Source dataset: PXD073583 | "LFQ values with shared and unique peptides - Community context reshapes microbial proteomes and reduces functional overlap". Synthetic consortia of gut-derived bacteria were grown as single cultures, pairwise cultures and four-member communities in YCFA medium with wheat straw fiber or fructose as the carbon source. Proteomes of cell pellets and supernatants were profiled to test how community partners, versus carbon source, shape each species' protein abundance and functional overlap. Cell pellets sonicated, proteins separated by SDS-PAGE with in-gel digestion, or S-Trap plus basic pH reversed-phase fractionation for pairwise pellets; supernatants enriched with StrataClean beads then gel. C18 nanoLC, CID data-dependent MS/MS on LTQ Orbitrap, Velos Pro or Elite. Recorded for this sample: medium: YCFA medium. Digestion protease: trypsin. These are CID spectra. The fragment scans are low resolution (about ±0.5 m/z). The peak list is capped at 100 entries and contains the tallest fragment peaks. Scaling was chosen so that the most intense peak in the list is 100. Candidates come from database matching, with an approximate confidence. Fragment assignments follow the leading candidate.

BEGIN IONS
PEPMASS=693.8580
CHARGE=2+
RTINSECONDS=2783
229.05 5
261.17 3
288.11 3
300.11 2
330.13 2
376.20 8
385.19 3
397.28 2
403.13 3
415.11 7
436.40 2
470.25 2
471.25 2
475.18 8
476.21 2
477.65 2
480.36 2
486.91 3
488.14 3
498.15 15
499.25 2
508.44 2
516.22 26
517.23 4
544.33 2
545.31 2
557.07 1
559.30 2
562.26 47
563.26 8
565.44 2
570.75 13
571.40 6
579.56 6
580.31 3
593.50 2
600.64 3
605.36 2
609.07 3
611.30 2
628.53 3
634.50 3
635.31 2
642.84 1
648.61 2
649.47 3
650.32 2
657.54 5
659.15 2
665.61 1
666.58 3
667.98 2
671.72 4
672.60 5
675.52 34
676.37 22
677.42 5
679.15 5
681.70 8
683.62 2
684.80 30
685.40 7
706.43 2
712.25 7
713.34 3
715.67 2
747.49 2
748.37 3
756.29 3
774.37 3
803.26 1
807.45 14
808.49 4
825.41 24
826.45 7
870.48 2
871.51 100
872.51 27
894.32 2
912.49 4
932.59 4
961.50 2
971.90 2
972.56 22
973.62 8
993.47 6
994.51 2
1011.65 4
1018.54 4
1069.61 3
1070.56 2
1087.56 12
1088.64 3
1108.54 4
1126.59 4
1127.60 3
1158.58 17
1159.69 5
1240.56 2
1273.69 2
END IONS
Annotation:
  229.05 b2
  261.17 y2
  300.11 b3
  376.20 y3
  397.28 b4-H2O
  415.11 b4
  475.18 y4
  476.21 y4 isotope
  498.15 b5-H2O
  499.25 b5-H2O isotope
  516.22 b5
  517.23 b5 isotope
  562.26 y5
  563.26 y5 isotope
  570.75 y11-H2O 2+
  675.52 y6
  684.80 precursor-H2O 2+
  712.25 b7
  713.34 b7 isotope
  774.37 y7
  807.45 b8-H2O
  808.49 b8-H2O isotope
  825.41 b8
  826.45 b8 isotope
  871.51 y8
  872.51 y8 isotope
  912.49 b9
  972.56 y9
  973.62 y9 isotope
  993.47 b10-H2O
  994.51 b10-H2O isotope
  1011.65 b10
  1069.61 y10-H2O
  1087.56 y10
  1088.64 y10 isotope
  1108.54 b11-H2O
  1126.59 b11
  1127.60 b11 isotope
  1158.58 y11
  1159.69 y11 isotope
  1240.56 b12
Match: LDADTPVISVDNK (confidence 99%)
Chemical formula: C59H99N15O23 | Monoisotopic mass: 1385.7038 Da | Mass error: -1.7 ppm | Matched intensity: 74% | Source protein: Flotillin (SAMN02745229_00320, A0A1M5QHN4) | Protein positions: 486-498 | Protein's organism: Butyrivibrio fibrisolvens